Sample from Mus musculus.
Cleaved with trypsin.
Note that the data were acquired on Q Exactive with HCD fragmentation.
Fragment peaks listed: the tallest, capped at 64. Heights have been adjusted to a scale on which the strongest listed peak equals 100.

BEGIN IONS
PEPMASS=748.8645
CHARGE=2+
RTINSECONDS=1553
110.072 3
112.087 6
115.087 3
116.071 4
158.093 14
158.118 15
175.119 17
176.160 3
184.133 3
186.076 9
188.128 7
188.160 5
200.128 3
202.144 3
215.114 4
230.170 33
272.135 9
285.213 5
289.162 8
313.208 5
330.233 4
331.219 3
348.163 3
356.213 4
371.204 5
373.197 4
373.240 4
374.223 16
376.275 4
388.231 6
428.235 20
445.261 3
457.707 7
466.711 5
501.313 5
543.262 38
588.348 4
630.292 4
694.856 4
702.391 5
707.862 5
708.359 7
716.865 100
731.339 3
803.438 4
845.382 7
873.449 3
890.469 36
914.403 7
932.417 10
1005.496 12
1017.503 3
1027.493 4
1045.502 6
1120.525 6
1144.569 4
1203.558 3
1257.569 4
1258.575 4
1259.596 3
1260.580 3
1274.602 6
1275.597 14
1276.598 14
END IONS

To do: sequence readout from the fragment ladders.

At charge 2+, a precursor m/z of 748.8645 gives a neutral mass of 1495.714 Da.

y series, reading in from the C-terminus, initial value water plus a proton (19.018):
y1 175.119: +156.101 = R
y? 289.162: +114.043 = tentatively N, or G + G
y? 388.231: +99.069 = V
y? 501.313: +113.082 = L/I
y? 588.348: +87.035 = S
y? 702.391: +114.043 = N
y? 803.438: +101.047 = T
y? 890.469: +87.031 = S
y? 1005.496: +115.027 = D
y? 1120.525: +115.029 = D
MH+ - last y ion: 376.20 = M(+15.99) with the terminal +229.16

Combined: (tmt)-M(ox)DDSTNSLV<114.043>R. These steps give only the mass of each gap. Read L as L or I.

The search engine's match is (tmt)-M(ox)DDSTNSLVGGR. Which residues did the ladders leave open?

Gap 114.043 -> GG (114.043)
Whole peptide: calculated 1495.714 Da, measured 1495.714.

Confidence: high, 99%
Marked peaks:
y1: 175.119
y3: 289.162
y4: 388.231
y5: 501.313
y6: 588.348
y7: 702.391
y8: 803.438
y9: 890.469
y10: 1005.496
y11: 1120.525
y1-NH3: 158.093
y2-NH3: 215.114
y3-NH3: 272.135
y4-NH3: 371.204
y9-NH3: 873.449
b2-CH4SO: 428.235
b3-CH4SO: 543.262
b4-CH4SO: 630.292
b5-CH4SO: 731.339
b6-CH4SO: 845.382
b7-CH4SO: 932.417
b8-CH4SO: 1045.502
b9-CH4SO: 1144.569
p-CH4SO 2+: 716.865
imm(R-NH3): 112.087
whole tag: 230.170